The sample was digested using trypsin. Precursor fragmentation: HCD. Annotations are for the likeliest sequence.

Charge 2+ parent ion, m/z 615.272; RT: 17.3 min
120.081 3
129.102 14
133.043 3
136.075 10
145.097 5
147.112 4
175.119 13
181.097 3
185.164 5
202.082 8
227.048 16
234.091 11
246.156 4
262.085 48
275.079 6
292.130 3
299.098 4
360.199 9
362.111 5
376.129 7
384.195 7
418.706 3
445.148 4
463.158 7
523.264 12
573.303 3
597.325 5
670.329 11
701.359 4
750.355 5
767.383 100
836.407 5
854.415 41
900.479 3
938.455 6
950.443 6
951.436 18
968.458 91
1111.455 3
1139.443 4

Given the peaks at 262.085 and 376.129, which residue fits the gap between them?
The two peaks differ by 114.044; this matches asparagine (N), residue mass 114.043.

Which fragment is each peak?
{"120.08": "immonium F", "133.04": "immonium C(cam)", "136.08": "immonium Y", "175.12": "y1", "202.08": "internal-NS", "234.09": "a2", "246.16": "y2", "262.09": "b2", "275.08": "internal-C[Carbamidomethyl]N", "360.20": "y3", "362.11": "internal-C[Carbamidomethyl]NS", "376.13": "b3", "384.20": "y6 2+", "418.71": "y7-H2O 2+", "445.15": "b4-H2O", "463.16": "b4", "523.26": "y4", "670.33": "y5", "750.36": "y6-NH3", "767.38": "y6", "836.41": "y7-H2O", "854.42": "y7", "950.44": "y8-H2O", "951.44": "y8-NH3", "968.46": "y8", "1111.46": "y9-NH3"}

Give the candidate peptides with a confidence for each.
TC[Carbamidomethyl]NSPFYNAR
How sure: 99%
Lower-ranked matches: none